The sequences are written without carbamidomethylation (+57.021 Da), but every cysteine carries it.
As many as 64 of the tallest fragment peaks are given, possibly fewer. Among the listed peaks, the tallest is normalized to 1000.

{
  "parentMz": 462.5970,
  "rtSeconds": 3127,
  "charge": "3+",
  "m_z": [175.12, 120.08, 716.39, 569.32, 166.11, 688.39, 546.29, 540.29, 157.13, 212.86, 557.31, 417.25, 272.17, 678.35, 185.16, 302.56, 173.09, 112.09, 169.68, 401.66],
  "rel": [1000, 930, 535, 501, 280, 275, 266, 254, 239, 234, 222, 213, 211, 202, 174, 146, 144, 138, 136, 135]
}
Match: RNALGGFLPERR
Match confidence: 0.90
Mods: none; Chemical formula: C60H100N22O16; Calculated monoisotopic mass: 1384.7688 Da; Precursor error: +0.3 ppm; Matched intensity: 66%; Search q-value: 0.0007; Neutral mass: 1384.769 Da
Labelled peaks: 112.09: R-NH3 immonium | 120.08: F immonium | 166.11: y2²⁺ | 175.12: y1 | 540.29: y4-NH3 | 557.31: y4 | 569.32: b6 | 688.39: a7 | 716.39: b7

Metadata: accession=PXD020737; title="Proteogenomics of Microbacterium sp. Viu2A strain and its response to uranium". In terms of species, the sample is from Microbacterium sp. Experimental condition: strain: Viu2A. Protein digestion was performed with trypsin. The spectra were recorded on Q Exactive HF.